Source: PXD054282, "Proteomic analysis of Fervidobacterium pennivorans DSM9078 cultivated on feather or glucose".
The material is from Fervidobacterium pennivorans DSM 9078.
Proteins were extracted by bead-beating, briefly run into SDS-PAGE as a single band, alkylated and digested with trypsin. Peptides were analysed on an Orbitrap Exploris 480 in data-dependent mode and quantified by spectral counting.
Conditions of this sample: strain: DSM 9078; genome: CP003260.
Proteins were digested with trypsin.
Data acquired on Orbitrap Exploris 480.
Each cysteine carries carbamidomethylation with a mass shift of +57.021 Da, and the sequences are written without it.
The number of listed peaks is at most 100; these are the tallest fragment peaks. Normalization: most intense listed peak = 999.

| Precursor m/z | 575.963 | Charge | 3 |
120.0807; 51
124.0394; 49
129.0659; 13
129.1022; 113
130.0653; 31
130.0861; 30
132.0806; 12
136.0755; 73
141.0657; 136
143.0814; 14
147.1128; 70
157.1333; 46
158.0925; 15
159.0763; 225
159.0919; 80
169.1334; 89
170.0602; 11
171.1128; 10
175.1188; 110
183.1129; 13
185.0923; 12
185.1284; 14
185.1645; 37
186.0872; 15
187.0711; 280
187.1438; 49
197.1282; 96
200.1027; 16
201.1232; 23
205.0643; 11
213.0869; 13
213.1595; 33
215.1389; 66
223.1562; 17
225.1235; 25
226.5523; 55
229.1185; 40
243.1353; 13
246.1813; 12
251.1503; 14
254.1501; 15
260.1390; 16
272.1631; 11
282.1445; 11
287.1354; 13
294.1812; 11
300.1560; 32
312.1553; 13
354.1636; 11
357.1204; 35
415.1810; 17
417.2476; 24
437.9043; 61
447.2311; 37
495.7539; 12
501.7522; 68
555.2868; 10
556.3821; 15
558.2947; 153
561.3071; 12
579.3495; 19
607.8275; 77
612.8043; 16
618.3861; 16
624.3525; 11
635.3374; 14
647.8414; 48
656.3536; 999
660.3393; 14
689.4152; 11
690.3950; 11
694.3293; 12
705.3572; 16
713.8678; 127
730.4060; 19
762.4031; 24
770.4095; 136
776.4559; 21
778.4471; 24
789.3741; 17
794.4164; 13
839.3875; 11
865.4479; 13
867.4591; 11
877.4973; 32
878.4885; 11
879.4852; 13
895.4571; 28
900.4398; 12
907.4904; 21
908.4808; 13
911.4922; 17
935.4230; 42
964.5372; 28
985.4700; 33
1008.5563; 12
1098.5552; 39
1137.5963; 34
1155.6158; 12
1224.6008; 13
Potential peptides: {"GELDPVIGRENEIER": "high"}
PTMs: none | Chemical formula: C72H120N22O27 | Matched intensity: 63% | Bonds covered: 9 of 14 | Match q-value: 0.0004 | Protein match: ATPase with chaperone activity, ATP-binding subunit (Ferpe_0424, H9UAM1) | Residues: 184-198 | Protein's organism: Fervidobacterium pennivorans | Stretches of unproven order: G1-E2, G8-R9, E10-E12, I13-E14
Peak annotations:
158.0925,y1-17
159.0763,a2
169.1334,PV-28 internal
171.1128,IG internal
175.1188,y1
185.0923,DP-28 internal
185.1645,VI-28 internal
187.0711,b2
197.1282,PV internal
201.1232,LD-28 internal
213.0869,DP internal
213.1595,VI internal
215.1389,EL-28 internal
225.1235,EL-18 internal
229.1185,LD internal
243.1353,EL internal
272.1631,a3
282.1445,b3-18
287.1354,y2-17
300.1560,b3
312.1553,DPV internal
415.1810,b4
417.2476,y3
501.7522,y8(2+)
558.2947,y9(2+)
607.8275,y10(2+)
647.8414,y11-17(2+)
656.3536,y11(2+)
705.3572,y12-17(2+)
713.8678,y12(2+)
770.4095,y13(2+)
789.3741,y6
985.4700,y8-17
1098.5552,y9-17